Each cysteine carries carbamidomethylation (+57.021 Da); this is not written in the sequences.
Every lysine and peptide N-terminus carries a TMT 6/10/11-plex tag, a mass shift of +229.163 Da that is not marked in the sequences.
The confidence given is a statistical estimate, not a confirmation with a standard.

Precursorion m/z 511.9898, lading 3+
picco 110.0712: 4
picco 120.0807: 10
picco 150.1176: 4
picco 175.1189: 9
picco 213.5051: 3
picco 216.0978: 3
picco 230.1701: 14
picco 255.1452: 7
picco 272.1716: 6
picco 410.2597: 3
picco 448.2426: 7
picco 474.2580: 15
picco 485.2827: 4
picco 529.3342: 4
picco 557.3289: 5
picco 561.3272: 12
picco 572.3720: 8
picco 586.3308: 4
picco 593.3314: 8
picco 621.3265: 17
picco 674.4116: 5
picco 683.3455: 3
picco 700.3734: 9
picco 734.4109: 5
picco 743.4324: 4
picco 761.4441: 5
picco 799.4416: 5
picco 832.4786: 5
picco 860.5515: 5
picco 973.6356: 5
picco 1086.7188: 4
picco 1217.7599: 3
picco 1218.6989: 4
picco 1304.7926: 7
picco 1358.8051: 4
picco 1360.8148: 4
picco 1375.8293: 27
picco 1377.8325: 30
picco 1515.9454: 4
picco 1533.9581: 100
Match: SMLLSAIGKR
Match confidence: 99%
Elemental formula: C62[13C]8H126N16[15N]2O17S; Monoisotopic mass: 1532.9478 Da; Explained intensity: 48%; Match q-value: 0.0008; Taxon: Homo sapiens; Neutral mass: 1532.948 Da
Explained peaks: 175.1189 y1, 860.5515 y6, 973.6356 y7, 1086.7188 y8, 1217.7599 y9, 448.2426 b2, 561.3272 b3, 674.4116 b4, 761.4441 b5, 832.4786 b6, 572.3720 y3-NH3, 743.4324 b5-H2O, 1533.9581 precursor, 230.1701 cleaved tag

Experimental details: Derived from Homo sapiens. Conditions of this sample: material: esophageal biopsy; multiplexed: Barrett's esophagus, paired adjacent normal and non-Barrett's control biopsies. Digestion: trypsin. Instrument: Q Exactive HF-X. Multiply charged fragments may be listed at their singly charged m/z, since the data were charge-deconvoluted.